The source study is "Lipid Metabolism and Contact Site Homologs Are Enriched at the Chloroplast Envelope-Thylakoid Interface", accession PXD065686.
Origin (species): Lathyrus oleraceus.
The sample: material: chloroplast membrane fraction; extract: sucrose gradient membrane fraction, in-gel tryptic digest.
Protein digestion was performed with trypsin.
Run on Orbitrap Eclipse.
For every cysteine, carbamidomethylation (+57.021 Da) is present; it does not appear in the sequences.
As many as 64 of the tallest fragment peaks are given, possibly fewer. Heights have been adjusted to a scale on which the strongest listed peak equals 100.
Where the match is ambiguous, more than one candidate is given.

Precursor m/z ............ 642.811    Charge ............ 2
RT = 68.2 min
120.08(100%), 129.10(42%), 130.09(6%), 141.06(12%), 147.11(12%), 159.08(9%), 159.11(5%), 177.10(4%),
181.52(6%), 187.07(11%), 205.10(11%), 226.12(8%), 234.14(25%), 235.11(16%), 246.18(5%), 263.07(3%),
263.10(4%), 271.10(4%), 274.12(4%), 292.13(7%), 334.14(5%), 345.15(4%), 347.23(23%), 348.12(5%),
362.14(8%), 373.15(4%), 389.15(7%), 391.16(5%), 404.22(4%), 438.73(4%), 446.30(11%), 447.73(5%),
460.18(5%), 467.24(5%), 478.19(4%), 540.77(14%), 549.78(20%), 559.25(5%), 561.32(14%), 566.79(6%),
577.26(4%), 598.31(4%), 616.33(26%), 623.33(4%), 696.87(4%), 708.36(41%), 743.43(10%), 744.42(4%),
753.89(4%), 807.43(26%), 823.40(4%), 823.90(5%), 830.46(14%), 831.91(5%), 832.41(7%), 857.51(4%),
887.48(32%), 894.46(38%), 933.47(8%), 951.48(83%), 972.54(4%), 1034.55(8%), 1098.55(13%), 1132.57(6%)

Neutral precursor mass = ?
The value is 1283.607 Da, the product of (m/z − 1.00728) and 2.

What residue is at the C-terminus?
K, that is, lysine.

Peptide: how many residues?
The peptide has 12 residues.

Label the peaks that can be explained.
147.11 = y1, 234.14 = y2, 347.23 = y3, 446.30 = y4, 561.32 = y5, 708.36 = y6, 807.43 = y7, 404.22 = y7²⁺, 894.46 = y8, 447.73 = y8²⁺, 951.48 = y9, 1098.55 = y10, 549.78 = y10²⁺, 187.07 = b2, 334.14 = b3, 391.16 = b4, 478.19 = b5, 577.26 = b6, 129.10 = y1-H2O, 130.09 = y1-NH3, 743.43 = y7-CH4SO, 830.46 = y8-CH4SO, 438.73 = y8-H2O²⁺, 887.48 = y9-CH4SO, 933.47 = y9-H2O, 467.24 = y9-H2O²⁺, 1034.55 = y10-CH4SO, 540.77 = y10-H2O²⁺, 373.15 = b4-H2O, 460.18 = b5-H2O, 559.25 = b6-H2O, 159.08 = a2, 177.10 = internal-FG-CO, 205.10 = internal-FG, 235.11 = internal-DF-CO, 263.07 = internal-M[Oxidation]D, 263.10 = internal-DF, 274.12 = internal-FGS-H2O, 292.13 = internal-FGS, 362.14 = internal-VM[Oxidation]D, 120.08 = immonium F

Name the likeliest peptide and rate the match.
ADFGSVM[Oxidation]DVLSK
Reliability: 99%

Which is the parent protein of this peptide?
threonine synthase (KIW84_056861, A0A9D5ALZ9, Pisum sativum), residues 690 to 701 (shared; other genes: 3).

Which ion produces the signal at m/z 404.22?
m/z 404.22 is labelled y7²⁺, which refers to the last 7 residues (VMDVLSK), charge 2+.